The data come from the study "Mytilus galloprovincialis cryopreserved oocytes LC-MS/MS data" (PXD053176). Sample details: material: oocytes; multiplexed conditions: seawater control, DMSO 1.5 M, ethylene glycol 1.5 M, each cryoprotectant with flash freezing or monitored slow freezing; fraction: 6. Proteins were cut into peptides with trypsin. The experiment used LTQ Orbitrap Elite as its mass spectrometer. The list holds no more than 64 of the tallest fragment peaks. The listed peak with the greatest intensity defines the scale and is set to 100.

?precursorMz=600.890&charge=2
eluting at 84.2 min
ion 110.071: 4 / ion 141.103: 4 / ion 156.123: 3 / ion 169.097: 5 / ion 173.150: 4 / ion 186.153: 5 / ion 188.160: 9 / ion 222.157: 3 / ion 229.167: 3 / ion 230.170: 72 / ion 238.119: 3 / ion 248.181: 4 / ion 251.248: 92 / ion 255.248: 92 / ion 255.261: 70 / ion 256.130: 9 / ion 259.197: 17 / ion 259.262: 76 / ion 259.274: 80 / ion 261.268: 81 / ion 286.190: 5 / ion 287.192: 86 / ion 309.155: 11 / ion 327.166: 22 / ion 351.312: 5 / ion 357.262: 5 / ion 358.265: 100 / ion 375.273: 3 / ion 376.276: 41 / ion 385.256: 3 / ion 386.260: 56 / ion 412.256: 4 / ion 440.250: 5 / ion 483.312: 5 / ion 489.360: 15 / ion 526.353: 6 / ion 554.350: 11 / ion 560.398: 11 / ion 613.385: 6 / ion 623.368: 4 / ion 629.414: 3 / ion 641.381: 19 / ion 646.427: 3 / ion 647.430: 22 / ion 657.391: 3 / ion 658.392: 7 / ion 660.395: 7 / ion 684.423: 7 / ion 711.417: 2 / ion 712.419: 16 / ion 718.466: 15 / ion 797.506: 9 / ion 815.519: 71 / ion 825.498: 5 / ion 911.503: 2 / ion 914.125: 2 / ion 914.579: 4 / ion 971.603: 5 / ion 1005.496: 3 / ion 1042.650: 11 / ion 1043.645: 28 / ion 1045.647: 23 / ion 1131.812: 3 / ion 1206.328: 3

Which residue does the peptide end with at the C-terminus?
Lysine, K.

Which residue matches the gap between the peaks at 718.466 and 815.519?
The spacing of 97.053 matches proline (P), whose residue mass is 97.053.

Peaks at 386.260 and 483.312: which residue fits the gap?
The gap comes to 97.052. The residue that fits is proline (P), residue mass 97.053.

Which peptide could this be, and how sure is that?
[+229.1629]-GVPASAIK[+229.1629] - 0.99

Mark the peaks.
a(2) 358.265, b(1) 287.192, tag ion 230.170, y(6) 815.519, b(2) 386.260, y(1) 376.276, internal PASA 327.166, y(4) 647.430, b(5) 641.381, a(1) 259.197, b(6) 712.419, y(5) 718.466, y(2) 489.360, y(3) 560.398, b(4) 554.350, internal PAS 256.130, y(6)-H2O 797.506, a(6) 684.423, a(4) 526.353, a(5) 613.385, b(7) 825.498, b(3) 483.312, internal PASAI 440.250, y(7) 914.579, b(5)-H2O 623.368, internal PAS-H2O 238.119, y(4)-H2O 629.414

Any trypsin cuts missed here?
It has none.

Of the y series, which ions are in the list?
y1, y2, y3, y4, y5, y6 and y7.

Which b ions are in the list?
b1, b2, b3, b4, b5, b6 and b7.